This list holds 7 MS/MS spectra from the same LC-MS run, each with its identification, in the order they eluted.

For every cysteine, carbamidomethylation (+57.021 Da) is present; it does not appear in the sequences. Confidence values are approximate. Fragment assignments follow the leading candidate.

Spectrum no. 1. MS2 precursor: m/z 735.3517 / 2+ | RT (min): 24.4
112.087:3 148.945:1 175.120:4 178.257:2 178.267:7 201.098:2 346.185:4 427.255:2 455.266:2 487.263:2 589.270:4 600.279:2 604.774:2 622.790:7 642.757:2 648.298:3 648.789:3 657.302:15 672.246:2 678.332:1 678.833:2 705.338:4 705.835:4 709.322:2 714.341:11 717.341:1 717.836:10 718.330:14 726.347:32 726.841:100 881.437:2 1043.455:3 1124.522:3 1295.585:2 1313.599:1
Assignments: {"175.12": "y1 +R", "346.19": "y3 +GN", "589.27": "y6 +GGE", "1043.46": "y11", "600.28": "y12++ +R", "678.33": "y13++ +R", "427.26": "b3 +NRR", "881.44": "b8", "1124.52": "b11 +GGE", "1295.59": "b13 +GN", "648.30": "b13++", "726.35": "precursor-H2O++", "726.84": "precursor-NH3++", "112.09": "immonium R-NH3", "678.83": "y13++ 13C"}
Possible peptides:
- NRRPNGGEGGEGNR [strong, 90%]
Calculated mass: 1468.6879 Da
Precursor mass error: +0.6 ppm
Neutral mass: 1468.689 Da
Residues whose order the peaks leave open: P4-E8, G9-E11, G12-N13

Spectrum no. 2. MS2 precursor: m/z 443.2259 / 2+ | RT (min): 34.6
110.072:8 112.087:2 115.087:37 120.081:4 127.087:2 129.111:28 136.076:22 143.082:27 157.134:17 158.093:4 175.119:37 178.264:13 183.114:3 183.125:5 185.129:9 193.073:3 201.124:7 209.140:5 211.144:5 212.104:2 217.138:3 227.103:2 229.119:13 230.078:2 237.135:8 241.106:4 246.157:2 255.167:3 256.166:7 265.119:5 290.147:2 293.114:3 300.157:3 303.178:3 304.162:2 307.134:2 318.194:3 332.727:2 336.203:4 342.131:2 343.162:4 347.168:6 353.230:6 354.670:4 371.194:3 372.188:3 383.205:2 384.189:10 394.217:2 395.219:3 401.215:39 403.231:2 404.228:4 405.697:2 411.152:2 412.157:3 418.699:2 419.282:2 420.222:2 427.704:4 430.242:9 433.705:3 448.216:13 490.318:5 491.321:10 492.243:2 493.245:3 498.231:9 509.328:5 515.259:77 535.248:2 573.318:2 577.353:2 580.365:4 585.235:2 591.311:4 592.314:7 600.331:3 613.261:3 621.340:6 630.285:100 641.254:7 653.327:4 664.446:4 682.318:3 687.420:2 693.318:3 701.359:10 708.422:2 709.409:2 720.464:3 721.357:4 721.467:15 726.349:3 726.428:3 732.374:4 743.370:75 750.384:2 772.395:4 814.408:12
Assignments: {"175.12": "y1 +R", "304.16": "y2 +E", "401.22": "y3 +P", "515.26": "y4 +N", "630.29": "y5 +D", "743.37": "y6 +L", "372.19": "y6++", "814.41": "y7 +A", "143.08": "b2 +AA", "256.17": "b3 +L", "371.19": "b4 +D", "158.09": "y1-NH3", "383.21": "y3-H2O", "384.19": "y3-NH3", "498.23": "y4-NH3", "613.26": "y5-NH3", "307.13": "y5-NH3++", "726.35": "y6-NH3", "693.32": "b7-H2O", "115.09": "a2", "157.13": "internal-AL-CO", "185.13": "internal-AL", "201.12": "internal-LD-CO", "212.10": "internal-NP", "227.10": "internal-PE", "229.12": "internal-LD", "230.08": "internal-DN", "300.16": "internal-ALD", "343.16": "internal-LDN", "112.09": "immonium R-NH3"}
Possible peptides:
- AALDNPER [very strong, 99%]
Calculated mass: 884.4352 Da
Precursor mass error: +2.3 ppm
Neutral mass: 884.437 Da
Residues whose order the peaks leave open: none

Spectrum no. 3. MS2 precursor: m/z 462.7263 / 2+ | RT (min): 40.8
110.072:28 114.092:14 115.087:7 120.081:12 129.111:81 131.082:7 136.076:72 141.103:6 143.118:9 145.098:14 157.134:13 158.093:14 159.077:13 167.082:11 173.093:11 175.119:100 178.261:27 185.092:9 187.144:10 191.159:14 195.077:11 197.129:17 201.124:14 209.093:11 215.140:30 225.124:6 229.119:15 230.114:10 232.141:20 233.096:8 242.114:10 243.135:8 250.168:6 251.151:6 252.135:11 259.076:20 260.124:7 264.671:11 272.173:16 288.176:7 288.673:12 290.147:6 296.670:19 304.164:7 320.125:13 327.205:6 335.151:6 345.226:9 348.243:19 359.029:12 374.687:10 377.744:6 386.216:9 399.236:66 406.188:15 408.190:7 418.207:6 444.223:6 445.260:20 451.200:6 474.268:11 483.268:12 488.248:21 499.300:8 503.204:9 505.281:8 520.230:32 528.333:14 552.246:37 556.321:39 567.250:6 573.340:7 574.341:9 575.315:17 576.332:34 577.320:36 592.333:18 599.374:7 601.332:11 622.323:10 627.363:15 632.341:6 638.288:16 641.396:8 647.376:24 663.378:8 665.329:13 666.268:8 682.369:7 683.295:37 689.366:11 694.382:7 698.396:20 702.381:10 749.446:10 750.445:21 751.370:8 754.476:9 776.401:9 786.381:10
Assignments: {"175.12": "y1 +R", "451.20": "y3 +EM[Oxidation]", "552.25": "y4 +T", "665.33": "y5 +I", "159.08": "b2 +TG", "260.12": "b3 +T", "158.09": "y1-NH3", "488.25": "y4-CH4SO", "601.33": "y5-CH4SO", "702.38": "y6-CH4SO", "374.69": "y6-H2O++", "242.11": "b3-H2O", "131.08": "a2"}
Possible peptides:
- TGTITEM[Oxidation]R [strong, 90%]
Calculated mass: 923.4382 Da
Precursor mass error: -0.2 ppm
Neutral mass: 923.438 Da
Residues whose order the peaks leave open: T1-G2, E6-M7

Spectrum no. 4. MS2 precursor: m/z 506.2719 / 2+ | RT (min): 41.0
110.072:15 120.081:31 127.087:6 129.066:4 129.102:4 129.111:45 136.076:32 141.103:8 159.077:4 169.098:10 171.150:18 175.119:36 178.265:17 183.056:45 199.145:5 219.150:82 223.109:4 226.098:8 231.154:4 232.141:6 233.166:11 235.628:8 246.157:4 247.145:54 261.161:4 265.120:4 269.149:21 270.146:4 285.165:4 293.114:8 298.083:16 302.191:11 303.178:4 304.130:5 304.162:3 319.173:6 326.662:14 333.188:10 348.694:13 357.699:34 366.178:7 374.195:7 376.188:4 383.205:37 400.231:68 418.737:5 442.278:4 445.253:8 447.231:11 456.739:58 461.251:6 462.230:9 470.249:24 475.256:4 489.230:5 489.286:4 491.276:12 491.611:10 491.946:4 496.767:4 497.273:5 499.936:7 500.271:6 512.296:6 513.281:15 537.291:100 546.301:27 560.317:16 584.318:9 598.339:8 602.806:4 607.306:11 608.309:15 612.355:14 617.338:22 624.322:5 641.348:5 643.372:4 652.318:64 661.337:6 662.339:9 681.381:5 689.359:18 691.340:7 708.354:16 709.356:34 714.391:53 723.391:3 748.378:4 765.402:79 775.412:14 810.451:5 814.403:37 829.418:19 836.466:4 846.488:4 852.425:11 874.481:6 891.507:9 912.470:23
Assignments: {"175.12": "y1 +R", "303.18": "y2 +Q", "400.23": "y3 +P", "537.29": "y4 +H", "269.15": "y4++", "652.32": "y5 +D", "326.66": "y5++", "765.40": "y6 +I", "383.21": "y6++", "912.47": "y7 +F", "456.74": "y7++", "247.15": "b2 +VF", "475.26": "b4 +ID", "285.17": "y2-H2O", "748.38": "y6-NH3", "374.20": "y6-H2O++", "219.15": "a2", "497.27": "precursor-H2O++", "233.17": "internal-FI-CO", "261.16": "internal-FI", "366.18": "internal-IDH", "376.19": "internal-FID", "110.07": "immonium H", "120.08": "immonium F"}
Possible peptides:
- VFIDHPQR [very strong, 99%]
Calculated mass: 1010.5298 Da
Precursor mass error: -0.5 ppm
Neutral mass: 1010.529 Da
Residues whose order the peaks leave open: none

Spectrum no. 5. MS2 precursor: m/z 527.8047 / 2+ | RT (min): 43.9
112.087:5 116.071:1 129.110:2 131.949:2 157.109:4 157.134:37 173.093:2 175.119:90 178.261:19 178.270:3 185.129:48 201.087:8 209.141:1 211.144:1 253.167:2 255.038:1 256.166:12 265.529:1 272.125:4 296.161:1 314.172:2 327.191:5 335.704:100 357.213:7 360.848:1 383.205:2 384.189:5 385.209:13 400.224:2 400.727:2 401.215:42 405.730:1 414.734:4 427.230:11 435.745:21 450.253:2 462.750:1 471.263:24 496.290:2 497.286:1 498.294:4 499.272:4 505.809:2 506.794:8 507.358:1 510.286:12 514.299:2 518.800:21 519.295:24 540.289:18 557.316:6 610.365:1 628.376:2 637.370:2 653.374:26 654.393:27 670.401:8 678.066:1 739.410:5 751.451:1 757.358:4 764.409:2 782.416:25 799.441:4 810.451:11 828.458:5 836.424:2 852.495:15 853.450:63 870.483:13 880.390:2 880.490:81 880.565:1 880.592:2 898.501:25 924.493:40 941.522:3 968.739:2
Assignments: {"175.12": "y1 +R", "401.22": "y3 +PE", "557.32": "y4 +R", "670.40": "y5 +L", "335.70": "y5++", "799.44": "y6 +E", "400.22": "y6++", "870.48": "y7 +A", "435.75": "y7++", "941.52": "y8 +A", "471.26": "y8++", "185.13": "b2 +LA", "256.17": "b3 +A", "385.21": "b4 +E", "498.29": "b5 +L", "654.39": "b6 +R", "751.45": "b7 +P", "880.49": "b8 +E", "157.11": "y1-H2O", "383.21": "y3-H2O", "384.19": "y3-NH3", "540.29": "y4-NH3", "653.37": "y5-NH3", "327.19": "y5-NH3++", "782.42": "y6-NH3", "853.45": "y7-NH3", "427.23": "y7-NH3++", "924.49": "y8-NH3", "462.75": "y8-NH3++", "637.37": "b6-NH3", "157.13": "a2", "357.21": "a4", "852.50": "a8", "518.80": "precursor-H2O++", "519.30": "precursor-NH3++", "173.09": "internal-AE-CO", "201.09": "internal-AE", "272.13": "internal-AAE", "296.16": "internal-AEL-H2O", "314.17": "internal-AEL", "496.29": "internal-ELRP", "112.09": "immonium R-NH3"}
Possible peptides:
- LAAELRPER [very strong, 99%]
Calculated mass: 1053.5931 Da
Precursor mass error: +1.7 ppm
Neutral mass: 1053.595 Da
Residues whose order the peaks leave open: none

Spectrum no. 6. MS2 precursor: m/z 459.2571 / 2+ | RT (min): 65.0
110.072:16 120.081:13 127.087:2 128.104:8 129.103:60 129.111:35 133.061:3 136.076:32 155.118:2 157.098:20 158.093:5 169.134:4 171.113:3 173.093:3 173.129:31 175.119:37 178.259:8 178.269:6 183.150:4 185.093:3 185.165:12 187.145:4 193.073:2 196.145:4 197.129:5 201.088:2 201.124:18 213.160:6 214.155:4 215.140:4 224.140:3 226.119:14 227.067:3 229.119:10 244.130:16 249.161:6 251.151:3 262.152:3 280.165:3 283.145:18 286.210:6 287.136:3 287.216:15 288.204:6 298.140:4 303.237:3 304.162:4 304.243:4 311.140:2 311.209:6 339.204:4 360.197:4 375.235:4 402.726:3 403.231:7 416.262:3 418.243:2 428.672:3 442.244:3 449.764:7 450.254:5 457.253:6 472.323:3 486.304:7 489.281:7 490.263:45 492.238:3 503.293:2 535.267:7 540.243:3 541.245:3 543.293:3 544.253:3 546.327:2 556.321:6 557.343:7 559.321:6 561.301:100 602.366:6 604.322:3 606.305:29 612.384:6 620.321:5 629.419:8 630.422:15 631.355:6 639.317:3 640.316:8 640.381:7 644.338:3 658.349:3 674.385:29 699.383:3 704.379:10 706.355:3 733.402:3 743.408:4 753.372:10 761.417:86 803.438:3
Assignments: {"175.12": "y1 +R", "304.16": "y2 +E", "403.23": "y3 +V", "490.26": "y4 +S", "561.30": "y5 +A", "674.39": "y6 +L", "761.42": "y7 +S", "157.10": "b2 +GV", "244.13": "b3 +S", "158.09": "y1-NH3", "287.14": "y2-NH3", "543.29": "y5-H2O", "743.41": "y7-H2O", "226.12": "b3-H2O", "339.20": "b4-H2O", "129.10": "a2", "450.25": "precursor-H2O++", "173.13": "internal-SL-CO", "201.12": "internal-SL", "229.12": "internal-VE"}
Possible peptides:
- GVSLASVER [very strong, 99%]
Calculated mass: 916.4978 Da
Precursor mass error: +2.0 ppm
Neutral mass: 916.500 Da
Residues whose order the peaks leave open: G1-V2

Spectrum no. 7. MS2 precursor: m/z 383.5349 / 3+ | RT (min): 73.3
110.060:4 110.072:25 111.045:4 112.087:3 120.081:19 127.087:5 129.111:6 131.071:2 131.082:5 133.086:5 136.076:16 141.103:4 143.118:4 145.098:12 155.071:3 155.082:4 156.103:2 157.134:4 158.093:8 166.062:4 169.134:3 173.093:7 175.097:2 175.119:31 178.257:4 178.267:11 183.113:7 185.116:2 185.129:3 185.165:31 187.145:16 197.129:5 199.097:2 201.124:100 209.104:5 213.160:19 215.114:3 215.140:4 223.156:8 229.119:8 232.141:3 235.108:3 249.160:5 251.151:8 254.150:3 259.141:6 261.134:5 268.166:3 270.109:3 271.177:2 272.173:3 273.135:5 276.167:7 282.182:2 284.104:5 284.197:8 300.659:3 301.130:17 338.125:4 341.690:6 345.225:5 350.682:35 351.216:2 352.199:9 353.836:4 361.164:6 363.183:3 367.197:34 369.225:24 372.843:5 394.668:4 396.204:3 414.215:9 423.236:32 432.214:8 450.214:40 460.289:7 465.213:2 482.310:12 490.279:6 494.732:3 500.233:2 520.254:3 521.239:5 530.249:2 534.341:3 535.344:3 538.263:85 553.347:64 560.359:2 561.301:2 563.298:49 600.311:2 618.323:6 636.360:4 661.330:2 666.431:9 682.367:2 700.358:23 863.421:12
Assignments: {"175.12": "y1 +R", "232.14": "y2 +G", "363.18": "y3 +M", "450.21": "y4 +S", "563.30": "y5 +L", "700.36": "y6 +H", "350.68": "y6++", "863.42": "y7 +Y", "432.21": "y7++", "173.09": "b2 +AT", "158.09": "y1-NH3", "215.11": "y2-NH3", "155.08": "b2-H2O", "268.17": "b3-H2O", "145.10": "a2", "414.22": "internal-LYH", "110.07": "immonium H", "112.09": "immonium R-NH3", "136.08": "immonium Y"}
Possible peptides:
- ATLYHLSMGR [very strong, 99%]
Calculated mass: 1147.5808 Da
Precursor mass error: +1.8 ppm
Neutral mass: 1147.583 Da
Residues whose order the peaks leave open: A1-T2
Further peaks fit a co-eluting peptide: VLALPPR (2+), giving b2 213.16, y2 272.17, b3 284.20, y3 369.23, y4 482.31, y5 553.35, y6 666.43

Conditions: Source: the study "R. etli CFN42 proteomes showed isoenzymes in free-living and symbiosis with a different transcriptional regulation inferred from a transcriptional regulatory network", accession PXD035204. Sampled organism(s): Rhizobium etli CFN 42. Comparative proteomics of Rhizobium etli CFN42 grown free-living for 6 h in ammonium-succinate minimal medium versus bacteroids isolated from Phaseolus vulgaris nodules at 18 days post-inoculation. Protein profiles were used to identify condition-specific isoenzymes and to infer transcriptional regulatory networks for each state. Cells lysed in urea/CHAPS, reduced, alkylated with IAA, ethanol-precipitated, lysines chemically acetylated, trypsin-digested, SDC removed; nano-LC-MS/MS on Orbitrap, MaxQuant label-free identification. The peptides result from digestion with trypsin. Recorded with HCD fragmentation (instrument: LTQ).